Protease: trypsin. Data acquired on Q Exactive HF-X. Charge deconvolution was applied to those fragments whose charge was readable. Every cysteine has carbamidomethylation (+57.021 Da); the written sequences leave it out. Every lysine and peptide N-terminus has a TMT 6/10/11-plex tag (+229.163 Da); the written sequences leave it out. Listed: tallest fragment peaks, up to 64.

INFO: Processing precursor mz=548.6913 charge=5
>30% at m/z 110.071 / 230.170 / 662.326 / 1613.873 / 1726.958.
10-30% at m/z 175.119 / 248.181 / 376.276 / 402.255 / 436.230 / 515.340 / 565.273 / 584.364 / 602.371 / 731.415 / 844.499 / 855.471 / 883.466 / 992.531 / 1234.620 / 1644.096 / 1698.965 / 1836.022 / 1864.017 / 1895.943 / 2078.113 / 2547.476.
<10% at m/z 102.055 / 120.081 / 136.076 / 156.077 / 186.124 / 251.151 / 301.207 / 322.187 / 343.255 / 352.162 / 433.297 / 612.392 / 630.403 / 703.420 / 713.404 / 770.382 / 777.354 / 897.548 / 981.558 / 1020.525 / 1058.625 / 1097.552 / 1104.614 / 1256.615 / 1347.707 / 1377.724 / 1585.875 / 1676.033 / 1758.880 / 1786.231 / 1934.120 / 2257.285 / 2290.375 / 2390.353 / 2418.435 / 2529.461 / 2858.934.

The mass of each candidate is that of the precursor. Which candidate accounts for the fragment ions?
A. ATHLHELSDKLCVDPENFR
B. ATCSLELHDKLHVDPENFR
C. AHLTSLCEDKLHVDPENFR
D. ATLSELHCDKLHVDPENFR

Pick D, ATLSELHCDKLHVDPENFR. The number of matched b and y ions is 10 for A, 13 for B, 12 for C and 20 for D.

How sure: 99%
Ions assigned:
ion	m/z
immonium E	102.06
immonium H	110.07
immonium F	120.08
y1	175.12
cleaved tag	230.17
int(LH)	251.15
b1	301.21
y2	322.19
int(HVD)	352.16
b2	402.26
y3	436.23
b3	515.34
y4	565.27
b4-H2O	584.36
b4	602.37
y5	662.33
a5	703.42
b5-H2O	713.40
b5	731.42
int(HCDK)	770.38
y6	777.35
b6	844.50
b11-NH3 2+	855.47
b7	981.56
b9	1256.62
a10	1585.88
b10	1613.87
a11	1698.97
b11	1726.96
y12	1758.88
a12	1836.02
b12	1864.02
y13	1895.94
b14	2078.11